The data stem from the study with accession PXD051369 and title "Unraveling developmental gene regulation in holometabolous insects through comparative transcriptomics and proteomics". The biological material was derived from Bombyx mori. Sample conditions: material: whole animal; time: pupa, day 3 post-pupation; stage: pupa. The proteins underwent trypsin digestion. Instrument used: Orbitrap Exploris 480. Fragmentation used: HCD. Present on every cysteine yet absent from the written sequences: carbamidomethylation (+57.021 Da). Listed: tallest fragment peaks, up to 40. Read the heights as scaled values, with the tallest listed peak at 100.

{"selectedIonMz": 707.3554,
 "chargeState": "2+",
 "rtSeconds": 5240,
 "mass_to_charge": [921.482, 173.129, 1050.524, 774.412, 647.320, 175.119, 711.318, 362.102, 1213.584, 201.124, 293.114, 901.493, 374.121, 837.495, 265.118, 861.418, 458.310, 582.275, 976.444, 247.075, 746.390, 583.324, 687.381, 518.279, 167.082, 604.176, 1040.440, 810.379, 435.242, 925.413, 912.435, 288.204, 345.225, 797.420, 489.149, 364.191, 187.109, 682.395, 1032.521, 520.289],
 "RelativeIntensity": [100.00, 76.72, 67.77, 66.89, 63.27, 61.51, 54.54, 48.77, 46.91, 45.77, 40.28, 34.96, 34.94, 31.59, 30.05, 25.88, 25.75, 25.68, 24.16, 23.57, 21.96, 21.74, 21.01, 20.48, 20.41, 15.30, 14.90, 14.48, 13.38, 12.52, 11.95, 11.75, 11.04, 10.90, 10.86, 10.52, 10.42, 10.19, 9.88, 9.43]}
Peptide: SLYEFSNDLAVR, probability 99%
Modifications: none
Molecular formula: C63H96N16O21
Calculated mass: 1412.6936 Da
Mass error: +1.9 ppm
Matched intensity: 51%
Organism: Bombyx mori
Measured neutral mass: 1412.696 Da
Order not shown by the fragments: S1-L2, N7-D8, A10-V11
Fragment matches: a2 (173.13), y1 (175.12), b2 (201.12), YE-CO internal (265.12), YE internal (293.11), y3 (345.23), b3 (364.19), y4 (458.31), y6 (687.38), y7 (774.41), y8 (921.48), y9-H2O (1032.52), y9 (1050.52), y10 (1213.58)